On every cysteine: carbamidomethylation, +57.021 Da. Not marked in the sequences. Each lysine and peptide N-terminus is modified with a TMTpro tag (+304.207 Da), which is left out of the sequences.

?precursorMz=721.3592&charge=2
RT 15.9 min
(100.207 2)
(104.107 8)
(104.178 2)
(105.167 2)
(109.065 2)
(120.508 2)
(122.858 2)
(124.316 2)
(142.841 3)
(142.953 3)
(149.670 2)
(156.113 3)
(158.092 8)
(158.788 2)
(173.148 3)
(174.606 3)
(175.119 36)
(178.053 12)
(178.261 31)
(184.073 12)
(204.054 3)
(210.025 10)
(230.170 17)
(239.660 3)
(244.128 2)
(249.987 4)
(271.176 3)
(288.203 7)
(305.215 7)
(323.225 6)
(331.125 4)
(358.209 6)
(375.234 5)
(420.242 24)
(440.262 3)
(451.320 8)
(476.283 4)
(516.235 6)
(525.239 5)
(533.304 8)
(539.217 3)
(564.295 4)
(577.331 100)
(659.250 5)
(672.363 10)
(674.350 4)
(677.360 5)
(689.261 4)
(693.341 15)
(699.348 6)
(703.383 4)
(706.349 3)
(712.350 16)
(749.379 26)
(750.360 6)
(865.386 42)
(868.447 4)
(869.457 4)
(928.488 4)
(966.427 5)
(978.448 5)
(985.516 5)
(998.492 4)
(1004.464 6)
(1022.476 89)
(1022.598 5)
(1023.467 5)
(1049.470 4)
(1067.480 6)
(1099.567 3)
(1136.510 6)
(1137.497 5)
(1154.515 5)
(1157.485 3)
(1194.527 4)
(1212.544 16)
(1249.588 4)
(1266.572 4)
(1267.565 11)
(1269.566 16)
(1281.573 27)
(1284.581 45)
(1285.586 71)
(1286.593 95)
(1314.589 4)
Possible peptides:
  DSGEGDTTSLR, probability 0.99
Molecular formula: C51[13C]7H97N15[15N]2O25
Precursor mass error: +1.5 ppm
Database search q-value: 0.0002
Species: Mus musculus
Measured neutral mass: 1440.704 Da
Residues whose order the peaks leave open: S2-G3
Interpreted peaks: 158.092 y1-NH3; 175.119 y1; 271.176 y2-NH3; 288.203 y2; 305.215 intact tag; 331.125 int SGEG; 358.209 y3-NH3; 375.234 y3; 420.242 b1; 476.283 y4; 564.295 b3; 577.331 y5; 674.350 y6-H2O; 693.341 b4; 712.350 precursor-H2O^2; 749.379 y7; 750.360 b5; 865.386 b6; 966.427 b7; 1004.464 y10-H2O; 1022.476 y10; 1049.470 b8-H2O; 1067.480 b8; 1136.510 b9-H2O; 1154.515 b9; 1249.588 b10-H2O

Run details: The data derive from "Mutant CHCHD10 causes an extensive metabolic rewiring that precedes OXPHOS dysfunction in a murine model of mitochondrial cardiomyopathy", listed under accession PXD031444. Organism: Mus musculus. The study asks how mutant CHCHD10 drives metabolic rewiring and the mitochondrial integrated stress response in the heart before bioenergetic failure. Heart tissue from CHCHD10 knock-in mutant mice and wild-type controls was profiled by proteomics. Sample details: material: heart. Digestion of the proteins employed trypsin. MS/MS on Orbitrap Fusion Lumos, fragmentation by HCD.